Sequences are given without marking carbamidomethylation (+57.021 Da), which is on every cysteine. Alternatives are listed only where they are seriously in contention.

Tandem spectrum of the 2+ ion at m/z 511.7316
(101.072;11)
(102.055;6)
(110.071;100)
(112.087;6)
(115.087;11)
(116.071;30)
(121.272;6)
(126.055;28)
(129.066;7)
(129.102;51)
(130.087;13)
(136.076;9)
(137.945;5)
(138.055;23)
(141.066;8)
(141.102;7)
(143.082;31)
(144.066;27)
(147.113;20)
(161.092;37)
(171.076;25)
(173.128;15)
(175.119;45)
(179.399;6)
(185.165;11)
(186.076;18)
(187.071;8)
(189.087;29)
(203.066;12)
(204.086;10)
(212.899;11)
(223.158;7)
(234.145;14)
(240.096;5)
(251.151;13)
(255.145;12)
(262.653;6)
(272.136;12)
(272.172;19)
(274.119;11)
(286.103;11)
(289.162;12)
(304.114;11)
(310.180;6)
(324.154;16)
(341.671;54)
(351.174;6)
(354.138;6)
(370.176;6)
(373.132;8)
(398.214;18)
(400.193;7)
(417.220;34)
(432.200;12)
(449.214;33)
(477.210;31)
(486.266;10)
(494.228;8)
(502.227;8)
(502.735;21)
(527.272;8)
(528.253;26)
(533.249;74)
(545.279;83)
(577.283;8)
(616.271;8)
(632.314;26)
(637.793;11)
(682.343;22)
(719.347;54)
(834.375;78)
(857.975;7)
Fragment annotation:
175.12  y1
272.17  y2
432.20  y3
533.25  y4
632.31  y5
719.35  y6
834.38  y7
189.09  b2
304.11  b3
255.15  y2-17
351.17  y6-18^2
171.08  b2-18
286.10  b3-18
373.13  b4-18
161.09  a2
112.09  immonium R-17
Top candidate: STDSVTCPR - confident
Modifications: only the fixed ones | Elemental formula: C39H67N13O17S | Explained intensity: 31% | Bond coverage: 7 of 8 | Protein match: CD177 antigen (Cd177, Q8R2S8) | Position in protein: 717-725 | Species: Mus musculus | Residues whose order the peaks leave open: S1-T2

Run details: This sample is of Mus musculus origin. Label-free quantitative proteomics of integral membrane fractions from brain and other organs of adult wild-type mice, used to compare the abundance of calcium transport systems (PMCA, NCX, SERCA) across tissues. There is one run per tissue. The sample: genotype: wild type; material: lung; extract: integral membrane fraction (carbonate-extracted); time: adult. The proteins were cleaved with trypsin.